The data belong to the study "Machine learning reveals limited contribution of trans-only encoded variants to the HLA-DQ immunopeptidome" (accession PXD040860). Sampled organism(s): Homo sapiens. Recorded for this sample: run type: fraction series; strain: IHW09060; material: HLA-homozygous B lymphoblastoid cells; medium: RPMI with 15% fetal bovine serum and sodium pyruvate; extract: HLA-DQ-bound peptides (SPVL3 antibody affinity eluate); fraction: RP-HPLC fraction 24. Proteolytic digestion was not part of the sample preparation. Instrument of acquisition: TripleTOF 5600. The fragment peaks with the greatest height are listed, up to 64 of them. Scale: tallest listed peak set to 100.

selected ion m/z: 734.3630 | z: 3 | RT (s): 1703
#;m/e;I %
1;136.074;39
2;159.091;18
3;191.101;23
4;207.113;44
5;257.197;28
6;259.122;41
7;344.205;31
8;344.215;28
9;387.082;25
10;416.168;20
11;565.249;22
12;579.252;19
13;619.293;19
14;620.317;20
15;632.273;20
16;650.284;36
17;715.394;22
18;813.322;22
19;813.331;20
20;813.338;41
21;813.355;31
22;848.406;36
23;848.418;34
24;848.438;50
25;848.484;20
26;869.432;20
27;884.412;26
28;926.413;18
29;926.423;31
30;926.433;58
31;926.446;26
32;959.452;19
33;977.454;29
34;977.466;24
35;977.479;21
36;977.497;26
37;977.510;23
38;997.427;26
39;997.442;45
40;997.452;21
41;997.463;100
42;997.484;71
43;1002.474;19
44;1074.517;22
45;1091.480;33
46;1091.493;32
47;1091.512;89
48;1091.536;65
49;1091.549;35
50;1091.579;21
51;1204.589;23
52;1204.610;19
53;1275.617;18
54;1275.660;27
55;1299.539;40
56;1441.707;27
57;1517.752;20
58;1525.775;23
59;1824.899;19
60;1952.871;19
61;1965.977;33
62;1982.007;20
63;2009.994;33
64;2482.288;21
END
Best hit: AYDGKDYIALNEDLRSWTA - leaning or AYDGKDYLALNEDLRSWTA - doubtful
Leucine and isoleucine cannot be told apart here.
Annotation, taking the likeliest candidate: 136.074 [Imm-Y], 159.091 [Imm-W], 191.101 [y2], 207.113 [a2], 259.122 [b5-H2O(2+)], 620.317 [y5], 632.273 [b6-H2O], 650.284 [b6], 715.394 [y6-H2O], 813.338 [b7], 848.418 [y7], 869.432 [b15(2+)], 926.423 [b8], 926.446 [y16(2+)], 959.452 [y8-H2O], 977.466 [y8], 997.463 [b9], 1074.517 [y9-NH3], 1091.512 [y9], 1204.589 [y10], 1275.617 [y11], 1824.899 [b16]